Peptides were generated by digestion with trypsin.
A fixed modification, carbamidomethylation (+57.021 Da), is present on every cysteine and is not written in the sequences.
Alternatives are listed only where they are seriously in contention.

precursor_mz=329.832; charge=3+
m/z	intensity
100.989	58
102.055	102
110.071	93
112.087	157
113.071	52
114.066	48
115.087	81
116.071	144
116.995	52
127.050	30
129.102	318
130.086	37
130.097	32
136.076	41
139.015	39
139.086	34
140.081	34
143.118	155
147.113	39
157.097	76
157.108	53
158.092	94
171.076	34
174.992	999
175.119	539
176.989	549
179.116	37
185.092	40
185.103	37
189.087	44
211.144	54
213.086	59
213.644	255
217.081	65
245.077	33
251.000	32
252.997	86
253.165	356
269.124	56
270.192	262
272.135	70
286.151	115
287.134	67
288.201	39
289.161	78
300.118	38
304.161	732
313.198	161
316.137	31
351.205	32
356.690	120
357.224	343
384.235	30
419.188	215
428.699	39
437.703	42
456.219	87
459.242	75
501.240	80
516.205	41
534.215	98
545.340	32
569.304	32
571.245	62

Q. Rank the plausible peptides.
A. LRSPDDER
P(correct): 0.99
Other candidates: n/a

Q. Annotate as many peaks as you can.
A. {"y2": 304.16, "y1": 175.12, "b2-NH3": 253.17, "b3": 357.22, "b2": 270.19, "y3": 419.19, "Imm-R-NH3": 112.09, "y2-H2O": 286.15, "Imm-E": 102.06, "y4": 534.22, "y1-NH3": 158.09, "int(RSPD)": 456.22, "y2-NH3": 287.13, "y1-H2O": 157.11, "y7++": 437.70, "y4-H2O": 516.21, "y7-H2O++": 428.70, "int(SPD)": 300.12, "b3++": 179.12, "b5": 569.30, "y5++": 316.14}

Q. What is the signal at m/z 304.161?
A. m/z 304.161 represents y2, namely the last 2 residues (ER), charge 1+.

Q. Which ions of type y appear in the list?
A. y1, y2, y3, y4, y5 and y7.

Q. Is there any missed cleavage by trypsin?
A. After R2; 1 in total.

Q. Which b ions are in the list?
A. b2, b3 and b5.